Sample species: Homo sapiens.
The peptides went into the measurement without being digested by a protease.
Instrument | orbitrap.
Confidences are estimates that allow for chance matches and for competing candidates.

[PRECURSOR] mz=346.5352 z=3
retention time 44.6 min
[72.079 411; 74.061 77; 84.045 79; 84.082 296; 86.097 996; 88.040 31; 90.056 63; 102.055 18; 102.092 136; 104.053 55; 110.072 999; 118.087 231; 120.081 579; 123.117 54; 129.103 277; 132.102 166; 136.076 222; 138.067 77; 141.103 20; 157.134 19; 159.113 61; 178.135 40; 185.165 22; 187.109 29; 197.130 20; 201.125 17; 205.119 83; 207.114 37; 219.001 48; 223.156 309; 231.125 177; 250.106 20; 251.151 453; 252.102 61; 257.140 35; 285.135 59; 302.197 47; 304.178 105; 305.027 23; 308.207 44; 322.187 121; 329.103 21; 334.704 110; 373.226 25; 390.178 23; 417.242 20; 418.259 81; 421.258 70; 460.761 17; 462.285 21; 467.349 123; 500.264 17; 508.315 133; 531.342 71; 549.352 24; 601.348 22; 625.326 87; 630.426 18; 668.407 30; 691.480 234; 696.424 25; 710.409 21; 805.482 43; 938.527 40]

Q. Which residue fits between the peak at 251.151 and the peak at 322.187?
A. The spacing of 71.036 matches alanine (A), whose residue mass is 71.037.

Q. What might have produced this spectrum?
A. HLAVKHFSV, very strong, 99%

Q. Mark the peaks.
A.
imm. H	110.07
imm. L/I	86.10
imm. F	120.08
b(2)	251.15
imm. V	72.08
a(2)	223.16
imm. K-NH3	84.08
y(1)	118.09
b(3)	322.19
b(6)-H2O++	334.70
b(3)-H2O	304.18
y(2)	205.12
b(5)-H2O	531.34
b(4)	421.26
internal HF	285.14
internal HF-CO	257.14
b(6)-H2O	668.41
y(2)-H2O	187.11
b(5)	549.35
b(7)++	417.24
internal KHFS	500.26
b(8)++	460.76

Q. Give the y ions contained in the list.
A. y1 and y2.

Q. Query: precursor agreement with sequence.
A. Calculated m/z: 346.5345; error: +1.9 ppm.